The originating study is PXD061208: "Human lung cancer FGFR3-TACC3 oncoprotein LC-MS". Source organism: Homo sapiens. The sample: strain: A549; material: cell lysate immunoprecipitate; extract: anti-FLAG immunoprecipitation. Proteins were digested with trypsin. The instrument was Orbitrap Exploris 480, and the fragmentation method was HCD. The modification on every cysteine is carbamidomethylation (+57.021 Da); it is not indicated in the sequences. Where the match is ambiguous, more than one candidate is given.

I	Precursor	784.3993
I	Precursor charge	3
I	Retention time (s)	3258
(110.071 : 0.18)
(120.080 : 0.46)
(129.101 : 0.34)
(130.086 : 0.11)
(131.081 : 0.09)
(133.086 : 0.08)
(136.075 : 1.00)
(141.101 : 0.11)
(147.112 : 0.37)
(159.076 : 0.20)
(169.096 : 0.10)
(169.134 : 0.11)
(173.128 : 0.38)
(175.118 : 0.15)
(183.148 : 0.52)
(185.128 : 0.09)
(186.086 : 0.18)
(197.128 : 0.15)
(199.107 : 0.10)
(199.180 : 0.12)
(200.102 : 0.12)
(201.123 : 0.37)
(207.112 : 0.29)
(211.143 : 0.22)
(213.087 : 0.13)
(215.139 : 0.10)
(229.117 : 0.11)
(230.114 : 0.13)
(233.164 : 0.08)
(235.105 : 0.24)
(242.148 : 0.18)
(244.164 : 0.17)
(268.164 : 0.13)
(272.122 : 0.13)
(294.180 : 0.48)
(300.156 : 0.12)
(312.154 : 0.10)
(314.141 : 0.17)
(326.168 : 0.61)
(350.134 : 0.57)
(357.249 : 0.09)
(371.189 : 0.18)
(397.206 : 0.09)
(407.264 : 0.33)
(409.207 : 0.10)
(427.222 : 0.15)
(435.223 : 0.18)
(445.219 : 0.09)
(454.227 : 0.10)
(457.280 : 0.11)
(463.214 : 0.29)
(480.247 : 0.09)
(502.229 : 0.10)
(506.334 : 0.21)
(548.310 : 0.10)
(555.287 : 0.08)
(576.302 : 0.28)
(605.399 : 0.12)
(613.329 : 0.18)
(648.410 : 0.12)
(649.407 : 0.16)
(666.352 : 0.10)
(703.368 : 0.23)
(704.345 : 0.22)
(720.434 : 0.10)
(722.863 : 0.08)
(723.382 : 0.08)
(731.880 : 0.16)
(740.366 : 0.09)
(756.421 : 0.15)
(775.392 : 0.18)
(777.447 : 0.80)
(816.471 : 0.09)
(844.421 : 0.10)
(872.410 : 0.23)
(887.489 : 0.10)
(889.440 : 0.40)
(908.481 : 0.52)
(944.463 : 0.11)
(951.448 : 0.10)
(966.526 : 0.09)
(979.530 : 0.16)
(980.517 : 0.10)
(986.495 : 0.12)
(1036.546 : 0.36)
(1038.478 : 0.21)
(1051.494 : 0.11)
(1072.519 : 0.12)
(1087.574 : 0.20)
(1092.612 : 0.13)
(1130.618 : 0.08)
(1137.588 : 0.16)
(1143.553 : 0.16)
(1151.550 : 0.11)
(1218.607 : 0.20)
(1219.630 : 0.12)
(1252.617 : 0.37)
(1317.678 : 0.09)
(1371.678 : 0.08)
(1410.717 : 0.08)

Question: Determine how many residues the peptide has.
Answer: 22 amino acid residues.

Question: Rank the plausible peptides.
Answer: YADLLQANPLDTGAMGDVVIFK (confidence 99%)

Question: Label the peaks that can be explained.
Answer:
* 147.112 = y1+
* 294.180 = y2+
* 407.264 = y3+
* 506.334 = y4+
* 605.399 = y5+
* 720.434 = y6+
* 777.447 = y7+
* 908.481 = y8+
* 979.530 = y9+
* 1036.546 = y10+
* 1137.588 = y11+
* 1252.617 = y12+
* 731.880 = y14++
* 235.105 = b2+
* 350.134 = b3+
* 463.214 = b4+
* 576.302 = b5+
* 775.392 = b7+
* 889.440 = b8+
* 986.495 = b9+
* 129.101 = y1-H2O+
* 130.086 = y1-NH3+
* 723.382 = y14-NH3++
* 872.410 = b8-NH3+
* 207.112 = a2+
* 435.223 = a4+
* 131.081 = TG-CO internal
* 159.076 = TG internal
* 183.148 = PL-CO internal
* 186.086 = AN internal
* 200.102 = QA internal
* 201.123 = DL-CO internal
* 211.143 = PL internal
* 229.117 = DL internal
* 230.114 = TGA internal
* 242.148 = LQ internal
* 272.122 = GDV internal
* 300.156 = ADL internal
* 326.168 = PLD internal
* 371.189 = GDVV internal
* 120.080 = immonium F
* 136.075 = immonium Y

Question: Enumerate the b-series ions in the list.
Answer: b2, b3, b4, b5, b7, b8 and b9.